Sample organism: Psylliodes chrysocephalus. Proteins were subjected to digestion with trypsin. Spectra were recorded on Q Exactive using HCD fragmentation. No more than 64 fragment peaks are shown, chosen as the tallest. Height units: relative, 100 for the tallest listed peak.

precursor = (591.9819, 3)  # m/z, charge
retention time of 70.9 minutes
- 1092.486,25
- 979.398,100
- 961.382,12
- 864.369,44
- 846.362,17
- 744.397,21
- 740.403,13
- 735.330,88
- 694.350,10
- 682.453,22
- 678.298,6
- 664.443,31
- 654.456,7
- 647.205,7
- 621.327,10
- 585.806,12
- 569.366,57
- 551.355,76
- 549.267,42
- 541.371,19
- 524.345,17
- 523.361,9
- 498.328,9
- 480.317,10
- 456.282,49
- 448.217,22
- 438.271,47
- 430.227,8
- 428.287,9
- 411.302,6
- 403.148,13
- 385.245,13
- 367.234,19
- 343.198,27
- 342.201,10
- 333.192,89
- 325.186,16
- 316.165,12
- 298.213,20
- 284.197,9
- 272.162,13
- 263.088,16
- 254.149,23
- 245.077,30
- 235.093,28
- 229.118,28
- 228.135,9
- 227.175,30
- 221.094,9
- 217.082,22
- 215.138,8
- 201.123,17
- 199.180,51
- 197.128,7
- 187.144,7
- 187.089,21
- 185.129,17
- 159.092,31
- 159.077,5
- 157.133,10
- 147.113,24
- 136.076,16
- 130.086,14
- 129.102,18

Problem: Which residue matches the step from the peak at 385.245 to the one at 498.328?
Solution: With a residue mass of 113.084, leucine or isoleucine (L/I) matches the gap of 113.083.

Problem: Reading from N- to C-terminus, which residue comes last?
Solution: K, that is, lysine.

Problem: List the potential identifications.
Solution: ILGTIALIDEGETDWK
Est. probability: 0.99

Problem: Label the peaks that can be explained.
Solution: {"y1-18": 129.102, "y1-17": 130.086, "y1": 147.113, "int IA-28": 157.133, "int GT": 159.077, "immonium W": 159.092, "int IA": 185.129, "int TI-28": 187.144, "int TI-18": 197.128, "a2": 199.180, "int ID-28": 201.123, "int TI": 215.138, "int TD": 217.082, "b2": 227.175, "int ID": 229.118, "int DE": 245.077, "int LGT-18": 254.149, "int LGT": 272.162, "b3": 284.197, "int IAL": 298.213, "y2-17": 316.165, "y2": 333.192, "int LID": 342.201, "int GTIA": 343.198, "b4-18": 367.234, "b4": 385.245, "int GETD": 403.148, "y3": 448.217, "b5-18": 480.317, "b5": 498.328, "a6": 541.371, "y4": 549.267, "b6-18": 551.355, "b6": 569.366, "a7": 654.456, "b7-18": 664.443, "b7": 682.453, "y6": 735.330, "y7-18": 846.362, "y7": 864.369, "y8-18": 961.382, "y8": 979.398, "y9": 1092.486}

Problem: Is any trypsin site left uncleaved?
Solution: No site was missed.

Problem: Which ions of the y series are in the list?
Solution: y1, y2, y3, y4, y6, y7, y8 and y9.

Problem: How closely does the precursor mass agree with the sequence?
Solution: The calculated value is m/z 591.9805, and the resulting error is +2.4 ppm.

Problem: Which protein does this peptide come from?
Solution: Inorganic pyrophosphatase (PSYICH_LOCUS2874, A0A9P0CF18), residues 192 to 207.